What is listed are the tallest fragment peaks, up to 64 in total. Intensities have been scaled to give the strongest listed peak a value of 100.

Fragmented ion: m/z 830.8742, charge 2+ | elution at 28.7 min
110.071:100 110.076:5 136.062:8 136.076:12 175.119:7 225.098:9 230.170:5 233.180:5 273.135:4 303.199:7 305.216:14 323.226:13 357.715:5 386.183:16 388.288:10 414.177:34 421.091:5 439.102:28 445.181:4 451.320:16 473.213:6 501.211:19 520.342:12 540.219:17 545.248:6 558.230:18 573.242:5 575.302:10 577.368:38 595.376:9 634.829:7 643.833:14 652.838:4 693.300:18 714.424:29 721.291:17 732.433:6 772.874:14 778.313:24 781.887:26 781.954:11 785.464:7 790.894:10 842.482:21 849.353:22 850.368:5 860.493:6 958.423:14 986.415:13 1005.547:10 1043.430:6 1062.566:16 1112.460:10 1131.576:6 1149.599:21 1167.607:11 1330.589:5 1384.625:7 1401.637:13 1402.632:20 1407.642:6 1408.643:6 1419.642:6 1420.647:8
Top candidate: (ac)-AYHSGYGAHGS(ph)K(tmtpro)
Confidence: very high, 99%
Backbone bonds with an ion: 10 of 11
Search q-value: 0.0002
Source protein: Protein YIF1A (YIF1A, O95070)
Location: 2-13
Taxon: Homo sapiens
Peak assignments: 110.071 H immonium; 136.076 Y immonium; 225.098 int. HS; 305.216 intact tag; 386.183 a3; 414.177 b3; 445.181 int. YHSG; 451.320 y1; 473.213 a4; 501.211 b4; 520.342 y2-H3PO4; 540.219 b5-H2O; 558.230 b5; 575.302 y9-H3PO4^2; 577.368 y3-H3PO4; 643.833 y10-H3PO4^2; 693.300 a6; 714.424 y4-H3PO4; 721.291 b6; 778.313 b7; 781.887 precursor-H3PO4^2; 785.464 y5-H3PO4; 842.482 y6-H3PO4; 849.353 b8; 986.415 b9; 1005.547 y7-H3PO4; 1043.430 b10; 1062.566 y8-H3PO4; 1112.460 b11-H3PO4; 1149.599 y9-H3PO4; 1384.625 y10

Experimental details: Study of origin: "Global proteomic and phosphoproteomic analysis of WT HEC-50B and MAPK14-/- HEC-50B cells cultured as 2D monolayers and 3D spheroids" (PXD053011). The sample was prepared from Homo sapiens. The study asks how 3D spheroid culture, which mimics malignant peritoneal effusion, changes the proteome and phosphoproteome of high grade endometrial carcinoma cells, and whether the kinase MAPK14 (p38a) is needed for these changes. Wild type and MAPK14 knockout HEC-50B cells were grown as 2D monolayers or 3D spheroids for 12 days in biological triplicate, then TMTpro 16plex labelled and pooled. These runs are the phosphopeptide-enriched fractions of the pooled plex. Sample conditions: strain: HEC-50B; material: cells; time: 12 days culture; extract: phosphopeptides (Fe-NTA enrichment); mixed conditions: wild type and MAPK14 knockout, 2D monolayer and 3D spheroid; fraction: 1. Protein cleavage by trypsin. Data were collected with HCD fragmentation on Orbitrap Exploris 480.